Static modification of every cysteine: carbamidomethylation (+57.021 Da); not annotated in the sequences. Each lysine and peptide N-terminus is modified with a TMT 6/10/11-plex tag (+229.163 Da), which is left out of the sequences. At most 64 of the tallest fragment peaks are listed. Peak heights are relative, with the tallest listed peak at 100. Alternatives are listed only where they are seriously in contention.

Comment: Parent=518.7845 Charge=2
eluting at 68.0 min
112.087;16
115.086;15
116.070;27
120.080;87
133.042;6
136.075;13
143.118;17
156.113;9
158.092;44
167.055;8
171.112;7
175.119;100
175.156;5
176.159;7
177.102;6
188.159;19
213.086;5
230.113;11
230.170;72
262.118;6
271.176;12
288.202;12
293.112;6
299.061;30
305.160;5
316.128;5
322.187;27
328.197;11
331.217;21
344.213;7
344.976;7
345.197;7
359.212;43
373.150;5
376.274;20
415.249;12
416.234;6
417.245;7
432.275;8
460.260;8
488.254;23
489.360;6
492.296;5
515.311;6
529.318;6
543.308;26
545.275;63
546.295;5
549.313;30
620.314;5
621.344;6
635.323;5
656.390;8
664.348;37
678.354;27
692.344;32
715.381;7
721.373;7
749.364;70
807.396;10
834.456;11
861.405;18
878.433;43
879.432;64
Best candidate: EEGFGLR (prob. 99%)
Modified residues: only the fixed ones | Formula: C43[13C]4H74N11[15N]O14 | Calculated mass: 1035.5552 Da | Error: -0.7 ppm | Cleavages seen: 6 of 6 | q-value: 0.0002 | Protein's organism: Homo sapiens | Precursor neutral mass: 1035.554 Da
Annotation:
- 175.119: y1
- 120.080: immonium F
- 230.170: intact tag
- 749.364: b5
- 545.275: b3
- 158.092: y1-NH3
- 359.212: b1
- 664.348: a4
- 692.344: b4
- 549.313: y5
- 678.354: y6
- 488.254: b2
- 331.217: a1
- 143.118: GL-CO internal
- 112.087: immonium R-NH3
- 288.202: y2
- 271.176: y2-NH3
- 328.197: y3-NH3
- 460.260: a2
- 721.373: a5
- 171.112: GL internal
- 262.118: GFG internal
- 492.296: y4

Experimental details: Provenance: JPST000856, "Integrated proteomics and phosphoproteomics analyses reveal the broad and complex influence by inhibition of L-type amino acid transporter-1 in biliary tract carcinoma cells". The sample is from Homo sapiens. Sample details: strain: KKU-100; material: biliary tract cancer cells; extract: whole proteome. Proteolysis: trypsin. Data acquired on Q Exactive.